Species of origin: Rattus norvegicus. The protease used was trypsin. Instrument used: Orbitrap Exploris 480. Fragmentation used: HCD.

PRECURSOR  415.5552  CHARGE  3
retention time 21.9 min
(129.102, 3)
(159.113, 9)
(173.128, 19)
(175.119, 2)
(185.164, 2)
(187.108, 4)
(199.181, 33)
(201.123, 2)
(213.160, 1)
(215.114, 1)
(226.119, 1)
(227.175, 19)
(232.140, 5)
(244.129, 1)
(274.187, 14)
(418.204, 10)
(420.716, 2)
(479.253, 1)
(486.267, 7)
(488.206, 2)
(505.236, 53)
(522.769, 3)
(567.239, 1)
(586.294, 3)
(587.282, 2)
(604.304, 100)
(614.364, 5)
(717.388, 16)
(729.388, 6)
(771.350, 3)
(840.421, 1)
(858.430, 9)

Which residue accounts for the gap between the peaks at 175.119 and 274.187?
The two peaks differ by 99.068; this matches valine (V), residue mass 99.068.

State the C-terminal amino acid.
Arginine (R).

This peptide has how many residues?
Residues: 11.

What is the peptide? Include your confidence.
SISVEDKPDVR
Conf.: secure

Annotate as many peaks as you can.
ion	m/z
a2	173.128
y2	274.187
y7	858.430
y4	486.267
y6	729.388
y5	614.364
y9++	522.769
b2	201.123
y7-H2O++	420.716
y1	175.119
y7-H2O	840.421
y8++	479.253
Further peaks fit a co-eluting peptide: LLVSGEGR, charge 2, m/z 415.74; its peaks: b2 227.175, y2 232.140, y4 418.204, y5 505.236, y6 604.304, y7 717.388